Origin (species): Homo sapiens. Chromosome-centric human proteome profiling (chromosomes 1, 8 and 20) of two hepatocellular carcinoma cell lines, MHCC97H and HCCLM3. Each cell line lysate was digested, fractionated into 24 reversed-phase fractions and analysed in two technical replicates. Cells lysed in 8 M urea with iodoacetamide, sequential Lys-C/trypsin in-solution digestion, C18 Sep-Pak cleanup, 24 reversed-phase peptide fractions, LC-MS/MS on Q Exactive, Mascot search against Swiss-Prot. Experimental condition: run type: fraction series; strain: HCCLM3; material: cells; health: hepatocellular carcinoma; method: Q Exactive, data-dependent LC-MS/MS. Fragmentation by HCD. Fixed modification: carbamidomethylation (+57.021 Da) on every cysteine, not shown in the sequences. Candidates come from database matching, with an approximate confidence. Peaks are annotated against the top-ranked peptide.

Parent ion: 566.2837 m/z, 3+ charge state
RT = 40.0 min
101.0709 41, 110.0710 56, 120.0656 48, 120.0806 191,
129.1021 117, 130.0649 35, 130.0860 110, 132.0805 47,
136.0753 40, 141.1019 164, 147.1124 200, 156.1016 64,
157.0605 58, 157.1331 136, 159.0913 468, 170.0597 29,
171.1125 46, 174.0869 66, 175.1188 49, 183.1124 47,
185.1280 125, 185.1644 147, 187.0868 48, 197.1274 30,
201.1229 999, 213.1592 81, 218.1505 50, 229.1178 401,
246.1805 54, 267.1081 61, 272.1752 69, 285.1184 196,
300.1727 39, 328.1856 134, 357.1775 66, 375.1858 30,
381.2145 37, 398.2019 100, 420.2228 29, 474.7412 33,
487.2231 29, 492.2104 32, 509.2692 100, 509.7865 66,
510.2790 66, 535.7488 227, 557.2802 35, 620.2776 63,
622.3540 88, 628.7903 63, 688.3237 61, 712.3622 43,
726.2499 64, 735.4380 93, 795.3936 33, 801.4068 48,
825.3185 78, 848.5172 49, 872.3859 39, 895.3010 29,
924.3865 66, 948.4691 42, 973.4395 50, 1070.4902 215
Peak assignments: y1 147.1124, y2 246.1805, y6 712.3622, y7 872.3859, y8 973.4395, y8^2+ 487.2231, y9 1070.4902, y9^2+ 535.7488, y10^2+ 628.7903, b2 229.1178, b3 328.1856, y1-18 129.1021, y1-17 130.0860, y10-17^2+ 620.2776, a2 201.1229, internal IV-28 185.1644, internal IV 213.1592, internal PTCHDD 726.2499, imm H 110.0710, imm W 159.0913
Top candidate: DIVLWPTCHDDVVK
ID confidence: confident, 99%
Matched intensity: 55%; Protein match: Alkyldihydroxyacetonephosphate synthase, peroxisomal (AGPS, O00116); Organism: Homo sapiens; Neutral mass: 1695.829 Da